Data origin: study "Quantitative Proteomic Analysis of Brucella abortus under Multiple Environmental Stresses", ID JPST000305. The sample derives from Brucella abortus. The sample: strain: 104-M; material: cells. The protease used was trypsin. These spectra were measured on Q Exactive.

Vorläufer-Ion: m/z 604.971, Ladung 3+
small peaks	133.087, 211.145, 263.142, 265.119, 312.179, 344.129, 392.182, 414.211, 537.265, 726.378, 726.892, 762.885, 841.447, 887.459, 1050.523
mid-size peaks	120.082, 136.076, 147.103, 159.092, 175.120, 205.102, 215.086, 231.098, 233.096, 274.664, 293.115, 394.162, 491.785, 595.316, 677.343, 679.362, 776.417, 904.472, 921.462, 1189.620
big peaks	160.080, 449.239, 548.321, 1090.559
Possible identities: {"MTEYVVWQVLDHHR": "99%"}
Modified residues: none | Monoisotopic mass: 1811.8777 Da | Explained intensity: 58% | Bonds covered: 10 of 13 | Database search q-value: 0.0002 | Organism: Brucella abortus | Order taken from the database: M1-T2, Y4-V5, L10-D11
Fragment annotation:
136.076 Y immonium
159.092 W immonium
175.120 y1
205.102 a2
215.086 b2-H2O
231.098 internal TE
233.096 b2
263.142 internal YV
265.119 internal EY-CO
293.115 internal EY
312.179 y2
344.129 b3-H2O
392.182 internal EYV
394.162 internal TEY
449.239 y3
537.265 y8-NH3++
595.316 y9++
677.343 y5
726.378 y11++
776.417 y6
887.459 y7-NH3
904.472 y7
1090.559 y8
1189.620 y9